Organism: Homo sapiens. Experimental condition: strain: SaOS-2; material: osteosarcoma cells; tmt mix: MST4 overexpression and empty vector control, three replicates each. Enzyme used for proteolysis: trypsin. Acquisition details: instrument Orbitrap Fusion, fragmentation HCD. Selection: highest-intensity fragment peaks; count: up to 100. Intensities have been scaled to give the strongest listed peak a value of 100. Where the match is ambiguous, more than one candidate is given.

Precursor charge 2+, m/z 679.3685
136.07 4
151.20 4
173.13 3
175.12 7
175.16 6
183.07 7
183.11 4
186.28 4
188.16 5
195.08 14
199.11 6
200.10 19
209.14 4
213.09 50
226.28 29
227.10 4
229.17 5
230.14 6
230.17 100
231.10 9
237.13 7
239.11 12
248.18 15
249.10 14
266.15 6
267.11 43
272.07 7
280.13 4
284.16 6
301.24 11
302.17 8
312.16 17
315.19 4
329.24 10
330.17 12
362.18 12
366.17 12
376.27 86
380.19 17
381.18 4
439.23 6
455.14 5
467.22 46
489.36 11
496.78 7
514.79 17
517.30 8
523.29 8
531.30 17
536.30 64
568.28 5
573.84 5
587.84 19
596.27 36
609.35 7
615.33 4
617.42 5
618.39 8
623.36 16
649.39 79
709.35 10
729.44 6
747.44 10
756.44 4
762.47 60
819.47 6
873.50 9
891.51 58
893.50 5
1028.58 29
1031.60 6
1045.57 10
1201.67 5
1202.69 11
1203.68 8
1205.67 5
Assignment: (ac)-STVHEILC(cam)K(tmt)
Confidence: very high
Other contenders: none found
Formula: C56[13C]4H101N14[15N]O18S
Monoisotopic mass: 1356.7274 Da
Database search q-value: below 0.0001
Order not fixed by the main ion series: S1-T2
Interpreted peaks:
| m/z | ion |
|---|---|
| 376.27 | y1+ |
| 536.30 | y2+ |
| 649.39 | y3+ |
| 762.47 | y4+ |
| 891.51 | y5+ |
| 1028.58 | y6+ |
| 514.79 | y6++ |
| 231.10 | b2+ |
| 330.17 | b3+ |
| 467.22 | b4+ |
| 596.27 | b5+ |
| 709.35 | b6+ |
| 873.50 | y5-H2O+ |
| 213.09 | b2-H2O+ |
| 312.16 | b3-H2O+ |
| 302.17 | a3+ |
| 439.23 | a4+ |
| 209.14 | internal-VH-CO |
| 237.13 | internal-VH |
| 239.11 | internal-HE-CO |
| 249.10 | internal-HE-H2O |
| 267.11 | internal-HE |
| 362.18 | internal-HEI-H2O |
| 366.17 | internal-VHE |
| 380.19 | internal-HEI |
| 230.17 | whole tag |